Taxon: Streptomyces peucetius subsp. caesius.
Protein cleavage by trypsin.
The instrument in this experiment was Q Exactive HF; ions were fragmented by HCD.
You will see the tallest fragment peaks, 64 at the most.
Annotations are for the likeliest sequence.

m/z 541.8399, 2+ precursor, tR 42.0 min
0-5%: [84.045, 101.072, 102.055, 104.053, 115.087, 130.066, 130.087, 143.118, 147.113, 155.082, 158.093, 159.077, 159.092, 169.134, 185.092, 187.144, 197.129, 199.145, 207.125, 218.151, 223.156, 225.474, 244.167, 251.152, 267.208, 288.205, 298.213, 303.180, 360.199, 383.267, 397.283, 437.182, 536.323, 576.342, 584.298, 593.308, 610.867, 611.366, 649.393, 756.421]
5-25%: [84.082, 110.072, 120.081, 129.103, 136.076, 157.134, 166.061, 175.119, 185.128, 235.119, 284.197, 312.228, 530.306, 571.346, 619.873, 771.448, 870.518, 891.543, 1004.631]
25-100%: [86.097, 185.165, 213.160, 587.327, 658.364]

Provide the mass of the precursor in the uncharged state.
Evaluating 2 × (m/z − 1.00728) gives 1081.665 Da.

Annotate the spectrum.
Imm-L/I (86.10), b2 (213.16), a2 (185.17), y8 (658.36), y7 (587.33), y9 (771.45), LA-CO internal (157.13), y10 (870.52), b3 (312.23), y1 (175.12), LA internal (185.13), VLA internal (284.20), y6 (530.31), y4 (360.20), VVLA internal (383.27), VV internal (199.15), y1-NH3 (158.09), y3 (303.18)

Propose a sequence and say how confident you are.
* IVVLAGGIGGAR, probability 0.99

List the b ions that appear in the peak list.
b2 and b3.